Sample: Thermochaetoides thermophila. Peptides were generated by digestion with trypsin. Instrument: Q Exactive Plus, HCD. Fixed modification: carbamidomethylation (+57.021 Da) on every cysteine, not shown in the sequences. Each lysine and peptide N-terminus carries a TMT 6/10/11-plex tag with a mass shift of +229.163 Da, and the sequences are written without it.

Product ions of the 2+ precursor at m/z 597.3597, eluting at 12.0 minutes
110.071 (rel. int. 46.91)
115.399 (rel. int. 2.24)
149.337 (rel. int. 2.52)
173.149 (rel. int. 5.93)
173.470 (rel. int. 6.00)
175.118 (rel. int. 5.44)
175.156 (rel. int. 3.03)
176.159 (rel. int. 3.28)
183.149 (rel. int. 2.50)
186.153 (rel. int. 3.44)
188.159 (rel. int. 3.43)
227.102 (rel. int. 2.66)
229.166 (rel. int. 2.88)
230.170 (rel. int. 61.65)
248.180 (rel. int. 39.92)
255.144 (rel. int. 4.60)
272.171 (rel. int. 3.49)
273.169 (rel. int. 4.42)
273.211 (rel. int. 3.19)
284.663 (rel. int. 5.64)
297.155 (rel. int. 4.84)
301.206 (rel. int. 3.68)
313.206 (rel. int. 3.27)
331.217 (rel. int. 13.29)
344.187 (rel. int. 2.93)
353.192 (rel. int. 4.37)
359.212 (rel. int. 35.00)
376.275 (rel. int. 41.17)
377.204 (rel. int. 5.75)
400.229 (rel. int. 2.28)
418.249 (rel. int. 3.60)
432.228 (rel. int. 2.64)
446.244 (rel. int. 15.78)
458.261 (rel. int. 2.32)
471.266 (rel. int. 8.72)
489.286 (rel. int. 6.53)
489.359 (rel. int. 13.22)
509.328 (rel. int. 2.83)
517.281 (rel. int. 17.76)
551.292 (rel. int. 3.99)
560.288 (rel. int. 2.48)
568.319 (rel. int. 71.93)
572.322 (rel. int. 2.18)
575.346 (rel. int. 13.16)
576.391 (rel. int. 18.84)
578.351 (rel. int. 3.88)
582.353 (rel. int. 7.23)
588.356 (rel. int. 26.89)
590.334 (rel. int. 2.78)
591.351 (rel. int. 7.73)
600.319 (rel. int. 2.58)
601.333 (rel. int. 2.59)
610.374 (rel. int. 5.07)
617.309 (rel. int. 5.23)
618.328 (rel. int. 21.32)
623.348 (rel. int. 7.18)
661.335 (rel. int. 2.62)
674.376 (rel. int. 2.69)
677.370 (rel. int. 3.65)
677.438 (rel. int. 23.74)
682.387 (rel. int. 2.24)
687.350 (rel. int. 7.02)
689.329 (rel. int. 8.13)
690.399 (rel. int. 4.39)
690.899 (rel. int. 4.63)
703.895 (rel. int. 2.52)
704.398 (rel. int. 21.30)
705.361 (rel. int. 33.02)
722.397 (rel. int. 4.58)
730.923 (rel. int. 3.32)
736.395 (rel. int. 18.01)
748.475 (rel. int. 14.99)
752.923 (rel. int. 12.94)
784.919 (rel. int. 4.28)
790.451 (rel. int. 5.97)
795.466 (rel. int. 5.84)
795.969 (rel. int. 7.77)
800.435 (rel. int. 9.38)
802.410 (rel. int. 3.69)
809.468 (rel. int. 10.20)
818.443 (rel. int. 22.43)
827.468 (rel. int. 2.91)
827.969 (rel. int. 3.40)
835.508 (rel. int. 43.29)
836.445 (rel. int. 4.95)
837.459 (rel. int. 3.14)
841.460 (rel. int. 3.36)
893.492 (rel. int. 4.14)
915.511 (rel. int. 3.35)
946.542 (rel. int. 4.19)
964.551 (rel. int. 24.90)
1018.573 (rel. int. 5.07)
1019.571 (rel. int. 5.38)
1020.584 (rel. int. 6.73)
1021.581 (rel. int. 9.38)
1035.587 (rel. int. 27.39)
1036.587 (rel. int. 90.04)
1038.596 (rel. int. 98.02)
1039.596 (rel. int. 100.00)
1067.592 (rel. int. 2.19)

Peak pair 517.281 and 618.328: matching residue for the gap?
The two peaks differ by 101.047; this matches threonine (T), residue mass 101.048.

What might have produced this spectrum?
ESATSIK (confidence 0.99)

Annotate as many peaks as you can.
376.275 y1+
489.359 y2+
576.391 y3+
677.438 y4+
748.475 y5+
835.508 y6+
359.212 b1+
446.244 b2+
517.281 b3+
618.328 b4+
705.361 b5+
818.443 b6+
600.319 b4-H2O+
687.350 b5-H2O+
800.435 b6-H2O+
331.217 a1+
418.249 a2+
489.286 a3+
590.334 a4+
677.370 a5+
790.451 a6+
588.356 precursor-H2O++
230.170 intact tag